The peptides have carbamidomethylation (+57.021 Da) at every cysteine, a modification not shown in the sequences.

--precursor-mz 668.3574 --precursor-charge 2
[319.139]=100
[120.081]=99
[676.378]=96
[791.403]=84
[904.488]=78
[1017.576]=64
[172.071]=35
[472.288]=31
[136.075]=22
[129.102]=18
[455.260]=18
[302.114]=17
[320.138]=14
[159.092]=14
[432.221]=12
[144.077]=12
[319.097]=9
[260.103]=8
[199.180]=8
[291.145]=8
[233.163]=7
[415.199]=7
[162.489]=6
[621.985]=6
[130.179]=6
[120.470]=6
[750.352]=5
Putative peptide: NGFLLDGFPRTV
Probability: 0.99
Molecular formula: C62H94N16O17; Theoretical neutral mass: 1334.6983 Da; Precursor mass error: +1.5 ppm; Intensity explained: 84%; Backbone bonds with an ion: 6 of 11; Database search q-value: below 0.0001; Protein match: Adenylate kinase 2, mitochondrial (AK2, P54819); Residues: 94-105; Organism: Homo sapiens; Measured neutral mass: 1334.700 Da; Cleavage: one end was not made by the enzyme; Order not shown by the fragments: N1-G2, G7-F8, P9-V12
Labelled peaks:
F immonium 120.081
a2 144.077
b2 172.071
a3 291.145
b3-NH3 302.114
b3 319.139
b4-NH3 415.199
b4 432.221
y4-NH3 455.260
y4 472.288
y6 676.378
y7 791.403
y8 904.488
y9 1017.576

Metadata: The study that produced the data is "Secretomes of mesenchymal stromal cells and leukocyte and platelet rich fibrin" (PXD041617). The sample originates from Homo sapiens. The sample: material: L-PRF conditioned medium; extract: conditioned medium, 3 kDa ultrafiltration. The digest was prepared with trypsin. Fragment spectra were generated by HCD and measured on LTQ Orbitrap Elite.